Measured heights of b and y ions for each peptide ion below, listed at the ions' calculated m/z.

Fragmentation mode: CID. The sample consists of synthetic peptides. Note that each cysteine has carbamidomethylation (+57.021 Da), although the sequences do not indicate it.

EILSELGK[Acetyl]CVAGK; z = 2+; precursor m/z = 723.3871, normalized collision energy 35
204.134[4%] (y2)
243.134[5%] (b2)
275.171[17%] (y3)
356.218[5%] (b3)
374.240[7%] (y4)
437.744[1%] (y8 2+)
443.250[5%] (b4)
534.270[47%] (y5)
536.771[1%] (b9 2+)
545.782[8%] (y10 2+)
572.293[11%] (b5)
602.324[34%] (y11 2+)
650.334[1%] (b12 2+)
658.866[1%] (y12 2+)
685.377[24%] (b6)
704.376[22%] (y6)
742.398[4%] (b7)
761.397[100%] (y7)
874.482[49%] (y8)
912.504[22%] (b8)
1003.524[20%] (y9)
1072.534[9%] (b9)
1090.556[39%] (y10)
1171.603[20%] (b10)
1203.640[12%] (y11)
1242.640[61%] (b11)
1299.661[9%] (b12)

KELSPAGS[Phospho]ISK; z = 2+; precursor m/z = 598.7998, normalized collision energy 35
234.145[2%] (y2)
258.145[3%] (b2)
347.229[4%] (y3)
371.229[10%] (b3)
458.261[13%] (b4)
470.231[2%] (y9 2+)
482.231[6%] (b9 2+)
514.227[3%] (y4)
534.752[4%] (y10 2+)
555.314[1%] (b5)
571.249[100%] (y5)
626.351[3%] (b6)
642.286[5%] (y6)
683.372[2%] (b7)
739.339[18%] (y7)
826.371[10%] (y8)
939.455[7%] (y9)
1050.487[11%] (b10)
1068.497[7%] (y10)

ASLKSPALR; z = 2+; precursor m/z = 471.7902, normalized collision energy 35
159.076[1%] (b2)
175.119[4%] (y1)
272.160[1%] (b3)
336.214[14%] (y6 2+)
359.240[1%] (y3)
384.734[3%] (b8 2+)
392.756[22%] (y7 2+)
400.255[7%] (b4)
436.272[18%] (y8 2+)
456.293[39%] (y4)
487.287[9%] (b5)
543.325[100%] (y5)
655.377[1%] (b7)
671.420[29%] (y6)
768.461[4%] (b8)
784.504[3%] (y7)

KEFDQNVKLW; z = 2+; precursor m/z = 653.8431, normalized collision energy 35
205.097[13%] (y1)
258.145[6%] (b2)
318.181[21%] (y2)
324.653[2%] (b5 2+)
381.674[2%] (b6 2+)
405.213[8%] (b3)
431.209[6%] (b7 2+)
446.276[17%] (y3)
451.740[2%] (y7 2+)
495.256[6%] (b8 2+)
520.240[28%] (b4)
525.274[2%] (y8 2+)
545.345[4%] (y4)
551.798[100%] (b9 2+)
589.796[3%] (y9 2+)
659.388[1%] (y5)
762.342[3%] (b6)
787.446[13%] (y6)
861.410[29%] (b7)
902.473[8%] (y7)
989.505[41%] (b8)
1049.542[8%] (y8)
1102.589[12%] (b9)
1178.584[10%] (y9)

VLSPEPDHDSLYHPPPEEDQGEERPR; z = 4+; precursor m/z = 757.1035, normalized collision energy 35
279.161[2%] (y4 2+)
300.192[3%] (b3)
428.273[3%] (y3)
436.223[11%] (y7 2+)
480.223[2%] (y12 3+)
493.736[2%] (y8 2+)
512.574[17%] (y13 3+)
526.287[3%] (b5)
558.257[6%] (y9 2+)
650.310[3%] (y16 3+)
671.305[5%] (y11 2+)
679.320[3%] (y17 3+)
717.663[5%] (y18 3+)
719.831[11%] (y12 2+)
745.849[10%] (b13 2+)
763.349[3%] (y19 3+)
768.358[40%] (y13 2+)
834.042[75%] (y21 3+)
836.887[5%] (y14 2+)
871.438[6%] (y7)
877.057[5%] (y22 3+)
909.407[100%] (y23 3+)
918.419[3%] (y15 2+)
938.418[84%] (y24 3+)
976.113[2%] (y25 3+)
990.453[2%] (b9)
1018.477[3%] (y17 2+)
1077.984[10%] (b19 2+)
1144.520[3%] (y19 2+)
1250.560[3%] (y21 2+)
1353.632[2%] (b12)
1490.691[2%] (b13)

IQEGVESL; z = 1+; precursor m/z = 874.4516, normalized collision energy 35
348.177[5%] (y3)
371.193[10%] (b3)
428.214[15%] (b4)
447.245[3%] (y4)
504.266[8%] (y5)
527.282[70%] (b5)
633.309[67%] (y6)
656.325[100%] (b6)
743.357[79%] (b7)
761.368[19%] (y7)

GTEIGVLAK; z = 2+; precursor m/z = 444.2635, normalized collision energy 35
147.113[3%] (y1)
159.076[18%] (b2)
218.150[11%] (y2)
288.119[21%] (b3)
331.234[28%] (y3)
365.229[22%] (y7 2+)
401.203[45%] (b4)
415.753[3%] (y8 2+)
430.302[13%] (y4)
458.225[5%] (b5)
487.324[100%] (y5)
557.293[16%] (b6)
600.408[57%] (y6)
670.377[12%] (b7)
729.451[69%] (y7)
741.414[12%] (b8)

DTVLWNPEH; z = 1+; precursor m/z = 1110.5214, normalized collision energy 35
382.172[100%] (y3)
429.234[13%] (b4)
496.215[57%] (y4)
615.314[24%] (b5)
682.294[51%] (y5)
729.357[30%] (b6)
795.378[52%] (y6)
826.409[8%] (b7)
894.447[23%] (y7)
955.452[22%] (b8)
995.495[73%] (y8)

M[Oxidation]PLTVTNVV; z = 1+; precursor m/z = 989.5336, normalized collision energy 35
358.180[4%] (b3)
432.245[3%] (y4)
459.227[5%] (b4)
558.296[12%] (b5)
632.361[6%] (y6)
659.343[8%] (b6)
745.445[4%] (y7)
773.386[22%] (b7)
842.498[1%] (y8)
872.455[100%] (b8)